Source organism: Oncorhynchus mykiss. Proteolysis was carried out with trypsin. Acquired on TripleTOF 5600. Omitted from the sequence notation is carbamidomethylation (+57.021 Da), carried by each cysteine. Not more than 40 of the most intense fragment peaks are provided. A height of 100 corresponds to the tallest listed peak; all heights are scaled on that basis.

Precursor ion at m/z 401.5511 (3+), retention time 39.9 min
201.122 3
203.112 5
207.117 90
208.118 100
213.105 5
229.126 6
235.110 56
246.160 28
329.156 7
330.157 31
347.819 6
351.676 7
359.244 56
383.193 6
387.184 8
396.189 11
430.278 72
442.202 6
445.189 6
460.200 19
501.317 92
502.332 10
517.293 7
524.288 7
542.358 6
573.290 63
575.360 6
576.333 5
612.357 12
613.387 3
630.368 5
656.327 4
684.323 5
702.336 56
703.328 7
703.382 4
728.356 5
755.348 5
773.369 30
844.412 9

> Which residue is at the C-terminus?
R, that is, arginine.

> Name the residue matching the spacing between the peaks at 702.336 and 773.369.
Gap: 71.033 | Match: alanine (A) | Residue mass: 71.037

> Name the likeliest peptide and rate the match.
{"KESDLEAALAR": 0.99}

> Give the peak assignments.
246.160: y2; 359.244: y3; 430.278: y4; 501.317: y5; 630.368: y6; 460.200: b4; 573.290: b5; 702.336: b6; 351.676: b6²⁺; 773.369: b7; 387.184: b7²⁺; 844.412: b8; 229.126: y2-NH3; 612.357: y6-H2O; 442.202: b4-H2O; 684.323: b6-H2O; 755.348: b7-H2O

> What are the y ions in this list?
y2, y3, y4, y5 and y6.

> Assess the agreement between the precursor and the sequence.
Calc. m/z 401.5507, error +1.0 ppm.

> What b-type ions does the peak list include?
b4, b5, b6, b7 and b8.